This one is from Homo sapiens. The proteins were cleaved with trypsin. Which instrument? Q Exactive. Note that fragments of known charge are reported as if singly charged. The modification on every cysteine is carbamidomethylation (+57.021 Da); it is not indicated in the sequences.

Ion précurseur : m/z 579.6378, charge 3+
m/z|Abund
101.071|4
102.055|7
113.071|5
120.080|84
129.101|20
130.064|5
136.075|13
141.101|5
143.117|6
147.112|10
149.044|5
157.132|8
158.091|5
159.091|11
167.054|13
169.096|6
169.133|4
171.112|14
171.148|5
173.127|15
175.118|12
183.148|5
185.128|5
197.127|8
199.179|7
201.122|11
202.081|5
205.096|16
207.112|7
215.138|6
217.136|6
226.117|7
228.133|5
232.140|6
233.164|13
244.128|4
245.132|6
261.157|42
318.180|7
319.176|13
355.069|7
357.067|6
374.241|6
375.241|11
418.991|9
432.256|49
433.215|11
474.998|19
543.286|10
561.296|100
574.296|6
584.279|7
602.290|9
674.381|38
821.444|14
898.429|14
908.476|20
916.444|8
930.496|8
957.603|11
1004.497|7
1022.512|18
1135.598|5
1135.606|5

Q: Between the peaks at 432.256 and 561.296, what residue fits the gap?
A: The gap is 129.040, which matches glutamate (E), residue mass 129.043.

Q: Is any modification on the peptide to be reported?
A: No modifications to list.

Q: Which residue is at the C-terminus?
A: Arginine [R].

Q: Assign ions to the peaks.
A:
mz,ion
102.055,immonium E
120.080,immonium F
143.117,a2
158.091,y1-17
159.091,immonium W
171.112,b2
173.127,int LS-28
175.118,y1
201.122,int LS
202.081,int NS
228.133,int LN
232.140,y2
233.164,int FL-28
261.157,int FL
319.176,y3
432.256,y4
543.286,y5-18
561.296,y5
574.296,a6
584.279,b6-18
602.290,b6
674.381,y6
821.444,y7
898.429,b9-18
908.476,y8
916.444,b9
1004.497,y9-18
1022.512,y9
1135.606,y10

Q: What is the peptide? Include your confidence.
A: LGASSWLNSFLELSGR - near certain

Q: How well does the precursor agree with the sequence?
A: m/z calculated: 579.6371. Resulting error: +1.3 ppm.

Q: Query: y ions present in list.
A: y1, y2, y3, y4, y5, y6, y7, y8, y9 and y10.

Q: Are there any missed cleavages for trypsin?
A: None present.

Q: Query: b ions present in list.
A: b2, b6 and b9.